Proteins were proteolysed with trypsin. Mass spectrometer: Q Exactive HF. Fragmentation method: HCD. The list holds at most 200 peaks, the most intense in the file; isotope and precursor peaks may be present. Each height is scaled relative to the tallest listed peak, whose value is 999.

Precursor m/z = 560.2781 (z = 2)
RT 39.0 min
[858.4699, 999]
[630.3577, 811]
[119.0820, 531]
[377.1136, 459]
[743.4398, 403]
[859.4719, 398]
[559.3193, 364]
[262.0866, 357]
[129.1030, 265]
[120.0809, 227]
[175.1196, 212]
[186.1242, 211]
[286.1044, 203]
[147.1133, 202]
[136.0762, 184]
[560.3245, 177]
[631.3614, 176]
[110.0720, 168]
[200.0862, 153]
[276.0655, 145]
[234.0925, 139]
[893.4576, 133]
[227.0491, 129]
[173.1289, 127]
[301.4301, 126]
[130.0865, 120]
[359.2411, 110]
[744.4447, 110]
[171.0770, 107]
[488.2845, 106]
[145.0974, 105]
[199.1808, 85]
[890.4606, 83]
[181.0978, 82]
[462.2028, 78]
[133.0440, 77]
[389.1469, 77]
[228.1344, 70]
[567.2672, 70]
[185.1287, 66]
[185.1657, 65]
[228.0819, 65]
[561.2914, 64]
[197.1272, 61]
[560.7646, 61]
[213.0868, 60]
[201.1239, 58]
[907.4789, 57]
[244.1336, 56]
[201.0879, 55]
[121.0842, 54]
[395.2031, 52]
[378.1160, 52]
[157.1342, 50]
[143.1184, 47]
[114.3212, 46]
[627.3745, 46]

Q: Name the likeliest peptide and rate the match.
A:
  TC[+57.0215]DIAAELAR | 99%

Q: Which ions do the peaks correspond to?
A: y8 (858.47) | y6 (630.36) | b3 (377.11) | y7 (743.44) | y8 iso1 (859.47) | b2 (262.09) | y1 (175.12) | y6 iso1 (631.36) | int C[+57.0215]D (276.07) | a2 (234.09) | y3 (359.24) | y7 iso1 (744.44) | y4 (488.28) | immonium C(cam) (133.04) | int C[+57.0215]DI (389.15) | int IA (185.13) | int AE (201.09) | b3 iso1 (378.12) | int IA-CO (157.13)

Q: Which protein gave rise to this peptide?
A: Importin-5 (kpnb3, B8JHR9), residues 105 to 114.